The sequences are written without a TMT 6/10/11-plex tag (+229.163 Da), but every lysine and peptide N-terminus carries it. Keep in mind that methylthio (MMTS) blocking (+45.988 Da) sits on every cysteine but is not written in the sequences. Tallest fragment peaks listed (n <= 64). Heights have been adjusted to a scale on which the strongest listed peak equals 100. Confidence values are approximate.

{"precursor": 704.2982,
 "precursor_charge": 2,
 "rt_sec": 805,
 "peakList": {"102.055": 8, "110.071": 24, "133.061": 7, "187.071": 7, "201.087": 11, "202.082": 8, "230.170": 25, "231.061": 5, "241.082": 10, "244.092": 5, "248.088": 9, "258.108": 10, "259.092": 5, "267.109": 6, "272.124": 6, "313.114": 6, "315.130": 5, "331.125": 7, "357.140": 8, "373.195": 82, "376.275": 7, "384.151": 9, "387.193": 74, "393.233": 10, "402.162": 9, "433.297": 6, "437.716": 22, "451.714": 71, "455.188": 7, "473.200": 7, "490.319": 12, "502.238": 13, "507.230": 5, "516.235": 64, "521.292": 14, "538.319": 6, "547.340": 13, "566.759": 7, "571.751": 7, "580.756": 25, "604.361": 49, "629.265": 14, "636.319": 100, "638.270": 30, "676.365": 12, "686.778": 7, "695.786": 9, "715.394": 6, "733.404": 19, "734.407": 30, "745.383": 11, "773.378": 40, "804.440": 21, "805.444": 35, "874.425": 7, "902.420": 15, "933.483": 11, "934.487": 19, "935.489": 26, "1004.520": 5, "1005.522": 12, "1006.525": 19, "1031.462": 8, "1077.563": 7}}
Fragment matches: 248.088 is y(2), 393.233 is b(1), 521.292 is b(2), 636.319 is b(3), 773.378 is b(4), 387.193 is b(4)^2, 902.420 is b(5), 451.714 is b(5)^2, 1031.462 is b(6), 516.235 is b(6)^2, 580.756 is b(7)^2, 231.061 is y(2)-NH3, 507.230 is b(6)-H2O^2, 571.751 is b(7)-H2O^2, 629.265 is b(8)-NH3^2, 745.383 is a(4), 874.425 is a(5), 695.786 is precursor-NH3^2, 241.082 is internal EE-H2O, 244.092 is internal QD, 259.092 is internal EE, 267.109 is internal HE, 102.055 is imm E, 110.071 is imm H, 230.170 is tag ion
Likeliest peptide: YQDHEEEND
Reliability: secure
Other contenders: -
Monoisotopic mass: 1406.5789 Da; Mass error: +2.1 ppm; Share of listed intensity explained: 50%; Bonds covered: 7 of 8; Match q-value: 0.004; Source protein: Histidine-rich calcium-binding protein (Hrc, Q9WVE4); Observed mass: 1406.582 Da; Order not fixed by the main ion series: N8-D9

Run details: Material from Mus musculus was analysed. Sample conditions: strain: C57BL/6J; material: quadriceps muscle; extract: TiO2 phosphopeptide enrichment (acetyl-lysine flow-through); sex: male; mixed groups: young, aged, aged + Corylin, pooled reference. Protein cleavage by trypsin. Spectra from Orbitrap Fusion Lumos.